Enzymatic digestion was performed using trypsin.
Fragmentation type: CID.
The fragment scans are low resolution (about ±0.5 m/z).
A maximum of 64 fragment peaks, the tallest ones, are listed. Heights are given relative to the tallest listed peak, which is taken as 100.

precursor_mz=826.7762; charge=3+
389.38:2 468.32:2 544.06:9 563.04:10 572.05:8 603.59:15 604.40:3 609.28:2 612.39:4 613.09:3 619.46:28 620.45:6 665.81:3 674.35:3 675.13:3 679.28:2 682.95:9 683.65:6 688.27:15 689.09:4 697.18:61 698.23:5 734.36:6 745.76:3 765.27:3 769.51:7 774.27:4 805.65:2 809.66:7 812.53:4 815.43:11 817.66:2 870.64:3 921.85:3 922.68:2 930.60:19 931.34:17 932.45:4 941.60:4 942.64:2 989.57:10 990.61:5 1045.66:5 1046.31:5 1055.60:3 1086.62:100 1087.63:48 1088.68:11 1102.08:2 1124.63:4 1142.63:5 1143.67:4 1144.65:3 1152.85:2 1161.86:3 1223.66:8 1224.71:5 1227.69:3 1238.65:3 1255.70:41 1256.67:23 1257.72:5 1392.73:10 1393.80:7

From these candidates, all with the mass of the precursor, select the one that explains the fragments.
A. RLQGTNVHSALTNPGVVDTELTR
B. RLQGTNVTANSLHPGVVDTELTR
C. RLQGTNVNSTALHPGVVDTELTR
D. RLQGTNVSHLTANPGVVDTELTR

B
Matched fragment ions of the b and y series: 17 for A, 25 for B, 22 for C and 18 for D.

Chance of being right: 0.99
Peak annotations:
mz,ion
389.38,y3
619.46,y5
734.36,y6
989.57,y9
1086.62,y10
544.06,y10²⁺
1223.66,y11
612.39,y11²⁺
1161.86,y22²⁺
870.64,b8
941.60,b9
1055.60,b10
1142.63,b11
572.05,b11²⁺
1255.70,b12
1392.73,b13
697.18,b13²⁺
930.60,b18²⁺
1045.66,b20²⁺
1102.08,b21²⁺
815.43,y7-H2O
1124.63,b11-H2O
563.04,b11-H2O²⁺
1238.65,b12-NH3
603.59,y11-H2O²⁺ or y17³⁺
620.45,y5 13C
942.64,b9 13C
990.61,y9 13C
1087.63,y10 13C
1224.71,y11 13C
1256.67,b12 13C
1393.80,b13 13C